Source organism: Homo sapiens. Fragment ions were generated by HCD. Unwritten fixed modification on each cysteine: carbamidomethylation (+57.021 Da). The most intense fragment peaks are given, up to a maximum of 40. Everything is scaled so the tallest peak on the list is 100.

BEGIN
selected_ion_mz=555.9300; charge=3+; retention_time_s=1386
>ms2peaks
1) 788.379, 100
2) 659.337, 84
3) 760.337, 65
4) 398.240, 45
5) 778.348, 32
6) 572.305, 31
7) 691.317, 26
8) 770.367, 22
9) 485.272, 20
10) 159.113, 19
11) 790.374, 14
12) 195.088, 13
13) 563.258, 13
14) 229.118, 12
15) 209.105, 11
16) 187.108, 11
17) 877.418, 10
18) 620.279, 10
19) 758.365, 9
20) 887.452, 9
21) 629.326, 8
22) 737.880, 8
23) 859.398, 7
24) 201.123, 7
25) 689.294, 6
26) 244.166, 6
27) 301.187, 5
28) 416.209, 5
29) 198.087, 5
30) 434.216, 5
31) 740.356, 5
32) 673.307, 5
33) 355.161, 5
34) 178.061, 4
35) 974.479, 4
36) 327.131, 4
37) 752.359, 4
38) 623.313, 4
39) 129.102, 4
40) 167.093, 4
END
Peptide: [Acetyl]-HSPAEGASVESSSPGPK
ID confidence: 99%
Modifications: acetylation on the N-terminus; Calculated mass: 1664.7642 Da; Bonds covered: 10 of 16; Protein: Folliculin (FLCN, Q8NFG4); Location: 61-77
Identified fragments: 129.10 = y1-H2O, 159.11 = internal SV-CO, 187.11 = internal SV, 201.12 = internal VE-CO, 229.12 = internal VE, 244.17 = y2, 301.19 = y3, 355.16 = internal PAEG, 398.24 = y4, 485.27 = y5, 572.31 = y6, 659.34 = y7, 760.34 = b16(2+), 770.37 = y8-H2O, 788.38 = y8, 887.45 = y9, 974.48 = y10